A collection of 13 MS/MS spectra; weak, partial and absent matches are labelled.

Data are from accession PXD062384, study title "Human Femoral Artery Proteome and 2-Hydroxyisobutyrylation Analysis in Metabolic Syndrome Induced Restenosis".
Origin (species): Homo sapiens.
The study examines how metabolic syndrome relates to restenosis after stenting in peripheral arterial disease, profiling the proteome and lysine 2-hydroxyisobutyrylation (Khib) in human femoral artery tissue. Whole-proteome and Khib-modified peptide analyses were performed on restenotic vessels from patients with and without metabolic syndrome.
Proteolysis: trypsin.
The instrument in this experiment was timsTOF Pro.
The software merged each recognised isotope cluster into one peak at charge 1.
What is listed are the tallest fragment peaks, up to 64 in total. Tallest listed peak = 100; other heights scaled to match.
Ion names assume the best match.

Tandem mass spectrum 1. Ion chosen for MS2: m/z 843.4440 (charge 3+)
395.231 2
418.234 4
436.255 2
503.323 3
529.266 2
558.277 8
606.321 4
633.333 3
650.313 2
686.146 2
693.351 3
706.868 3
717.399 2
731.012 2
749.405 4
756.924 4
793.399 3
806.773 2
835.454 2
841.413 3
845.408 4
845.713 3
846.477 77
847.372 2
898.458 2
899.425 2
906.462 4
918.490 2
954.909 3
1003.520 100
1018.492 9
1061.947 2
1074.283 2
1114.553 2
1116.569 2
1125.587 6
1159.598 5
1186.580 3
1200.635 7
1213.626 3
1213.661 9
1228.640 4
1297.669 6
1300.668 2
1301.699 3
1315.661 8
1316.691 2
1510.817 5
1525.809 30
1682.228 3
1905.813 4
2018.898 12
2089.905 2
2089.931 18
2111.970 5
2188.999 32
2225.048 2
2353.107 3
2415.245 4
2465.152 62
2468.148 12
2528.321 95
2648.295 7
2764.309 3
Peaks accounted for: b4-H2O 395.231 | int(PQPI) 436.255 | b11 2+ 558.277 | y6 606.321 | y7 693.351 | b14 2+ 706.868 | b8 793.399 | y10 906.462 | b19 2+ 918.490 | y11 1003.520 | b10 1018.492 | b24-NH3 2+ 1125.587 | y24 2+ 1159.598 | a12 1200.635 | y13 1213.661 | b12 1228.640 | b13-H2O 1297.669 | y14 1300.668 | b13 1315.661 | y16 1510.817 | b15 1525.809 | y25 2415.245 | prec 2528.321
Peptide candidates:
1. LPTTDGAHPQPISPIPGGVSSSGLSR	90%
Modifications: none; Formula: C109H178N32O37; Calculated monoisotopic mass: 2527.3031 Da; Matched intensity: 51%; Taxon: Homo sapiens

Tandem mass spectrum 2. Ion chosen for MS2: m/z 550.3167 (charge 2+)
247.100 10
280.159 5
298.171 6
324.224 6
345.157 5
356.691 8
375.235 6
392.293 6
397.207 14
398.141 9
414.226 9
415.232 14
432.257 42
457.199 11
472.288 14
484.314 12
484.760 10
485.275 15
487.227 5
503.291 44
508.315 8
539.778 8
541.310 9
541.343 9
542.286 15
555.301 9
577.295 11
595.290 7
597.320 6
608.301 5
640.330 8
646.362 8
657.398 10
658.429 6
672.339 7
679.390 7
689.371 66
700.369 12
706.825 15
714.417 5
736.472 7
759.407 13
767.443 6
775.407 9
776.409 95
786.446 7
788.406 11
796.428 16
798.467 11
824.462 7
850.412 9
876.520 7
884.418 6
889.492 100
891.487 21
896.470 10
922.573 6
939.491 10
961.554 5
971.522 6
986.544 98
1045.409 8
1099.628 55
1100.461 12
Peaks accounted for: b3 324.224 | int(SWA) 345.157 | y4-NH3 415.232 | y4 432.257 | y9-H2O 2+ 484.760 | y5-H2O 485.275 | y5 503.291 | prec-H2O 2+ 541.310 | y6-NH3 672.339 | y6 689.371 | y7 776.409 | y8 889.492 | y9 986.544 | prec 1099.628
Peptide candidates:
1. LPLSWALGSR	98%
Modifications: none; Formula: C51H82N14O13; Calculated monoisotopic mass: 1098.6186 Da; Matched intensity: 56%; Taxon: Homo sapiens

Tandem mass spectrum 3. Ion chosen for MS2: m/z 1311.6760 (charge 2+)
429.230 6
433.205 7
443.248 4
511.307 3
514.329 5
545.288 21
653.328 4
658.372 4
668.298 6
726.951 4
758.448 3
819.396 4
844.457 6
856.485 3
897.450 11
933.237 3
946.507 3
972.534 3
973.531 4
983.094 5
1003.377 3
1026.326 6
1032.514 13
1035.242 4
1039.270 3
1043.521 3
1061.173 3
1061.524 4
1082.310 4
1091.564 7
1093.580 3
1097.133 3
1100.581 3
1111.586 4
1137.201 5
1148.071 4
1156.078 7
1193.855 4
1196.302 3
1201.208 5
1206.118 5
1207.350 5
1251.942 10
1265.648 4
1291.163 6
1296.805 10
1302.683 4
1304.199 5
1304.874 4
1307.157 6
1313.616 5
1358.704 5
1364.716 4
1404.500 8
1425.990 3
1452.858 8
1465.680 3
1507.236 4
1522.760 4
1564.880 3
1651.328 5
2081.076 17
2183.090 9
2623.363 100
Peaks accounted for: y4 545.288 | y5 658.372 | y7 844.457 | b8 897.450 | y9 972.534 | y9 iso1 973.531 | y18-NH3 2+ 1032.514 | y19 2+ 1091.564 | b10-H2O 1093.580 | y10 1100.581 | b10 1111.586 | y20 2+ 1156.078 | prec-H2O 2+ 1302.683 | y12 1364.716 | b13 1522.760 | y18 2081.076
Peptide candidates:
1. LVVETPEETLFTYQGASVILPC(cam)R	99%
Modifications: carbamidomethylation on C22; Formula: C118H188N28O37S; Calculated monoisotopic mass: 2621.3411 Da; Matched intensity: 27%; Taxon: Homo sapiens

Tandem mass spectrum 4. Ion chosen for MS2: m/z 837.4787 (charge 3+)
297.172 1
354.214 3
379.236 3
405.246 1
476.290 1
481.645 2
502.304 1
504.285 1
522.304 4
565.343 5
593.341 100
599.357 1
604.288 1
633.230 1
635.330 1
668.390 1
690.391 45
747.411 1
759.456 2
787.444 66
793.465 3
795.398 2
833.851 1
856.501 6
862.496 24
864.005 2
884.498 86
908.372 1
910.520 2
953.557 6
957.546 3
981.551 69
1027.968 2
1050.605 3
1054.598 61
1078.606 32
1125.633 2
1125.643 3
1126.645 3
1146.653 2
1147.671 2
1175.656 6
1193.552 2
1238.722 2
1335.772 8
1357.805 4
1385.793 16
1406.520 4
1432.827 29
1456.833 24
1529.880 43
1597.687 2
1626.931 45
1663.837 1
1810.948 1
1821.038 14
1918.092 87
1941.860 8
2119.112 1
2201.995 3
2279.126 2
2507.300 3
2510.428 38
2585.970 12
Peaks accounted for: b13 2+ 668.390 | y10 1078.606 | b11 1125.633 | y11 1175.656 | b12 1238.722 | b13 1335.772 | y13 1385.793 | b14 1432.827 | prec 2510.428
Peptide candidates:
1. SSKQVSQPALVIPPQPPTTGPPRK	60%
2. none of these	40%

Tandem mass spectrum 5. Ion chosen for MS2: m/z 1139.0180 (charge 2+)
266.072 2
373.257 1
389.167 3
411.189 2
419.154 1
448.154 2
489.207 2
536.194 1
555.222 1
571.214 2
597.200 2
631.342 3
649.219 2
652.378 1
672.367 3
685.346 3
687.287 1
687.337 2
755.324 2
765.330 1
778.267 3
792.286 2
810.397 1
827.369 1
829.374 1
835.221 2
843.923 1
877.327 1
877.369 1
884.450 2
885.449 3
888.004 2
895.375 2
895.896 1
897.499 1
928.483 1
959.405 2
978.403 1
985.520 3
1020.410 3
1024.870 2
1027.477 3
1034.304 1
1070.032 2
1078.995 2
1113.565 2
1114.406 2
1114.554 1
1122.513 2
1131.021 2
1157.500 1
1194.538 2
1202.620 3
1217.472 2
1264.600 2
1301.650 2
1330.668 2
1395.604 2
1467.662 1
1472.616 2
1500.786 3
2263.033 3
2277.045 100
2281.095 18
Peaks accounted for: y3 373.257 | b4 489.207 | y6 672.367 | b6 778.267 | y8 884.450 | b8 978.403 | y9 985.520 | y10 1113.565 | b12-H2O 1472.616 | prec 2277.045
Peptide candidates:
1. SHYTC(cam)EVTWQTPDGNQVVR	90%
Modifications: carbamidomethylation on C5; Formula: C97H145N29O33S; Calculated monoisotopic mass: 2276.0280 Da; Matched intensity: 51%; Taxon: Homo sapiens

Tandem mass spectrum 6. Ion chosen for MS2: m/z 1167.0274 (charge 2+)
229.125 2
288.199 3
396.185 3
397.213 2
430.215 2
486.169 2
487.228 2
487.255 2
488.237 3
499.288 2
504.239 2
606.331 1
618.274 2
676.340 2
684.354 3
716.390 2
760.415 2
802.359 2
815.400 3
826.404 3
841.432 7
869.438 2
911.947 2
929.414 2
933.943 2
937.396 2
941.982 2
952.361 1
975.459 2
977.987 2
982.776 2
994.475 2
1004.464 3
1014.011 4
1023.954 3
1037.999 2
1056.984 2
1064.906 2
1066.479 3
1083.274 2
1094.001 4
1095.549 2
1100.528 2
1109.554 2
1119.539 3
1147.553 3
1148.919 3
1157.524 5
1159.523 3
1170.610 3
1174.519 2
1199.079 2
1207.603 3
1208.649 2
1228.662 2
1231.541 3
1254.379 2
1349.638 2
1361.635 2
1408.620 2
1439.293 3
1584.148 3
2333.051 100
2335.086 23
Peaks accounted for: y2 288.199 | b5 430.215 | b6 487.228 | b9 869.438 | y9-H2O 929.414 | y10 1004.464 | prec 2333.051
Peptide candidates:
1. FGPGAGPVWMDDVGC(cam)GGGEQALR	60%
2. none of these	40%

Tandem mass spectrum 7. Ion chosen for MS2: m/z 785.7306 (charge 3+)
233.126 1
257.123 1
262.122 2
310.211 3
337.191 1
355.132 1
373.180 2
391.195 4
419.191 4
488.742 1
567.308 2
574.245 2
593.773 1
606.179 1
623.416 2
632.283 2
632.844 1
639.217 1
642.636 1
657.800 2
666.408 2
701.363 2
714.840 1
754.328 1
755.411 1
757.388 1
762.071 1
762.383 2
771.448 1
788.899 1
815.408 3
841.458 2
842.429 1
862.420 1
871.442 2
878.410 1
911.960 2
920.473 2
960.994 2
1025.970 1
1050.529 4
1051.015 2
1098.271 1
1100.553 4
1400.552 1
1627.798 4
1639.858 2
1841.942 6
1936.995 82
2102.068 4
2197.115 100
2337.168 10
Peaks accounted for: int(QQ) 257.123 | int(PVI) 310.211 | y5 2+ 337.191 | b4 419.191 | int(PVILSL) 623.416 | y10 2+ 657.800 | y6-NH3 757.388 | y14-NH3 2+ 862.420 | y15-NH3 2+ 911.960 | y15 2+ 920.473 | y17 2+ 1050.529 | y13 1627.798 | y16 1936.995 | y18 2197.115
Peptide candidates:
1. ASPYPVILSLENHC(cam)TLEQQR	90%
Modifications: carbamidomethylation on C14; Formula: C102H163N29O33S; Calculated monoisotopic mass: 2354.1689 Da; Matched intensity: 73%; Taxon: Homo sapiens

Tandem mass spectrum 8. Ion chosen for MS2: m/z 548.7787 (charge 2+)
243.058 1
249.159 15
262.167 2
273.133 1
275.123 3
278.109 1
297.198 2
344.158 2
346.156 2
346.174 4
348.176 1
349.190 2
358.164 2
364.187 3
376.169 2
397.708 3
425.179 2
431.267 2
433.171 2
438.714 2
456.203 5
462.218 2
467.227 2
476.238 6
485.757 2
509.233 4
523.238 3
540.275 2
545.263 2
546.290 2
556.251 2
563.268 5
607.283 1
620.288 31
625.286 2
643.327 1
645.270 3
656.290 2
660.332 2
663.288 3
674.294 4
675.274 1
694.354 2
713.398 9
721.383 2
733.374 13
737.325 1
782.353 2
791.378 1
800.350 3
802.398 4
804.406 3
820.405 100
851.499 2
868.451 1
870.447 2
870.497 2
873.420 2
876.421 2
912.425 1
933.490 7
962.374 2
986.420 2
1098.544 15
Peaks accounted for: a2 249.159 | y5-H2O 2+ 273.133 | b3-H2O 346.174 | b3 364.187 | y4 476.238 | y5-H2O 545.263 | y5 563.268 | y6 620.288 | y7 733.374 | y8-H2O 802.398 | y8 820.405 | y9 933.490
Peptide candidates:
1. YISIGSEAEK	99%
Modifications: none; Formula: C48H77N11O18; Calculated monoisotopic mass: 1095.5448 Da; Matched intensity: 60%; Taxon: Homo sapiens

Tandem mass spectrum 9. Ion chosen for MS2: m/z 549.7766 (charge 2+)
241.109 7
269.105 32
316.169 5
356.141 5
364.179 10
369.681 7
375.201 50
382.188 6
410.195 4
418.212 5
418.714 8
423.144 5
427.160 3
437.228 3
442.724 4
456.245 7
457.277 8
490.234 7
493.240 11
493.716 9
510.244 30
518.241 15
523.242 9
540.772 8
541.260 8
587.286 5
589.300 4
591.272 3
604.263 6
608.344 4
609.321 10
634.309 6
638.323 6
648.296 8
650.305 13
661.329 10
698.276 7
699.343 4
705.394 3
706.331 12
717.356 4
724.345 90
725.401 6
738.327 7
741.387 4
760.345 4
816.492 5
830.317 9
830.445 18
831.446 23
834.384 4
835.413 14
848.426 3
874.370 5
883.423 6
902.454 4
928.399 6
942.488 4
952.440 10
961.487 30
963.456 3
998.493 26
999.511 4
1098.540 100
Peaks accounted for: a2 241.109 | b2 269.105 | b3-H2O 364.179 | y3 375.201 | b3 382.188 | int(LQVD) 456.245 | y4 490.234 | b4 510.244 | prec-H2O 2+ 540.772 | prec-NH3 2+ 541.260 | y5 589.300 | b5 609.321 | y6-H2O 699.343 | b6-H2O 706.331 | y6 717.356 | b6 724.345 | y7 830.445 | b8 952.440 | y8 961.487 | prec 1098.540
Peptide candidates:
1. HMLQVDPMK	99%
Modifications: none; Formula: C47H79N13O13S2; Calculated monoisotopic mass: 1097.5362 Da; Matched intensity: 59%; Taxon: Homo sapiens

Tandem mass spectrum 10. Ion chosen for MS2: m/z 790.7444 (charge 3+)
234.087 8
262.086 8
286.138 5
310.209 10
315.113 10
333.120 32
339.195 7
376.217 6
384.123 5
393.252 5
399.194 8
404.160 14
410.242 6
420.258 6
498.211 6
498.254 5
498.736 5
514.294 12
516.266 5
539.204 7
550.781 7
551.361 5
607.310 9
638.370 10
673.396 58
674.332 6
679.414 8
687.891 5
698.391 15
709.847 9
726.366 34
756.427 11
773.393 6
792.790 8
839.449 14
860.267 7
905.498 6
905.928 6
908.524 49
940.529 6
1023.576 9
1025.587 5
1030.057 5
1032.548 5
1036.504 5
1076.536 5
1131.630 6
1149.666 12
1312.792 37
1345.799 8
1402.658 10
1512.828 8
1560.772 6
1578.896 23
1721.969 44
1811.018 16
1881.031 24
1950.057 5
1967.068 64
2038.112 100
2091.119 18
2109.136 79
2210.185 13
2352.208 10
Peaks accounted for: a2 234.087 | b2 262.086 | b3-H2O 315.113 | b3 333.120 | b4 404.160 | b10 2+ 498.736 | b13 2+ 674.332 | y11 2+ 687.891 | b14 2+ 709.847 | y5 726.366 | y12 2+ 756.427 | y6 839.449 | y16 2+ 940.529 | y8 1023.576 | y14 1721.969 | y17-NH3 1950.057 | y17 1967.068 | y18 2038.112 | y19-H2O 2091.119 | y19 2109.136 | y20 2210.185
Peptide candidates:
1. C(cam)TAASASPLHTHLALLWEVHR	99%
Modifications: carbamidomethylation on C1; Formula: C105H164N32O29S; Calculated monoisotopic mass: 2369.2063 Da; Matched intensity: 51%; Taxon: Homo sapiens

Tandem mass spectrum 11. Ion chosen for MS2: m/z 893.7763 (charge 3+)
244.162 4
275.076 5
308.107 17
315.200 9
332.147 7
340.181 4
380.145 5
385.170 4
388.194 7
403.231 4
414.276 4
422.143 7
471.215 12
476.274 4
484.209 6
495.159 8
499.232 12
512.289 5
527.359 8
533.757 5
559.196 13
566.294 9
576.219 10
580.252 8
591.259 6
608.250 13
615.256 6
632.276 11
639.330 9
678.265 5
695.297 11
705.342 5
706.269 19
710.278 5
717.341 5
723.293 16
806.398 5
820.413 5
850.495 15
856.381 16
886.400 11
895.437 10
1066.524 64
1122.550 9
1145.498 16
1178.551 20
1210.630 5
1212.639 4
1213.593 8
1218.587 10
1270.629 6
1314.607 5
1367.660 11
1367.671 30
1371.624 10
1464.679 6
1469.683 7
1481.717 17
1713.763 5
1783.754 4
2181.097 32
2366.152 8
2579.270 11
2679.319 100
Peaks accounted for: y2 244.162 | y3 315.200 | y4 414.276 | b4 499.232 | y5 527.359 | y7 850.495 | b9 1145.498 | y10 1210.630 | b21 2+ 1218.587 | b13 1469.683 | b15-NH3 1713.763 | y19 2181.097 | prec 2679.319
Peptide candidates:
1. TPNWPDRDYPAGVTC(cam)VWHIVAPK	90%
Modifications: carbamidomethylation on C15; Formula: C123H179N33O33S; Calculated monoisotopic mass: 2678.3064 Da; Matched intensity: 31%; Taxon: Homo sapiens

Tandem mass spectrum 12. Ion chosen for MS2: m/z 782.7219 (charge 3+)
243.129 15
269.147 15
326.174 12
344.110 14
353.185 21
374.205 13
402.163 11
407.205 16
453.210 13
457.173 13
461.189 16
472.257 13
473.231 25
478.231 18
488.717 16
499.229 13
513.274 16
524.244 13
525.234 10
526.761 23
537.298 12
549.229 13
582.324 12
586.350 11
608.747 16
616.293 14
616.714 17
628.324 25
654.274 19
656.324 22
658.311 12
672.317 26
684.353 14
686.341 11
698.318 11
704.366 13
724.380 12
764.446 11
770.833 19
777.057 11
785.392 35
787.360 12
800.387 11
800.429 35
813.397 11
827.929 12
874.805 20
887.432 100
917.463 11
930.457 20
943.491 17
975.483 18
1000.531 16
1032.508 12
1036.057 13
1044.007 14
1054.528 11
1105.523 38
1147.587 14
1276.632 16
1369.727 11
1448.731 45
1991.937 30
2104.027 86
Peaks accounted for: b2 243.129 | b7 656.324 | y6 724.380 | prec-NH3 3+ 777.057 | y7 887.432 | y8 1000.531 | y19-NH3 2+ 1044.007 | y9 1147.587 | y10 1276.632 | y12 1448.731 | y19 2104.027
Peptide candidates:
1. IEIGDGAELTAEFLYDEVHPK	90%
Modifications: none; Formula: C106H160N24O36; Calculated monoisotopic mass: 2345.1427 Da; Matched intensity: 29%; Taxon: Homo sapiens

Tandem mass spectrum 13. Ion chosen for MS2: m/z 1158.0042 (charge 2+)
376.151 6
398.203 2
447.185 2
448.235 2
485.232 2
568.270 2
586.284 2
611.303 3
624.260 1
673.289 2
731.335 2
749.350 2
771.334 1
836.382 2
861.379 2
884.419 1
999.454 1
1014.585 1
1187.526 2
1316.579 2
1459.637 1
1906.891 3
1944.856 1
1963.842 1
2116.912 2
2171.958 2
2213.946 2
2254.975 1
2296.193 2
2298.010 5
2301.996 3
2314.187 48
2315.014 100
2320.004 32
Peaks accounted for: b4 398.203 | y4 448.235 | b5 485.232 | b6-H2O 568.270 | b6 586.284 | y5 611.303 | b7-H2O 731.335 | b7 749.350 | y6 771.334 | b8 836.382 | y7 884.419 | b9 999.454 | y10 1187.526 | b12 1316.579 | y18 2116.912 | y19 2213.946 | prec 2315.014
Peptide candidates:
1. TPQASTYSYETSDLC(cam)YTAEK	90%
Modifications: carbamidomethylation on C15; Formula: C99H147N23O39S; Calculated monoisotopic mass: 2313.9947 Da; Matched intensity: 54%; Taxon: Homo sapiens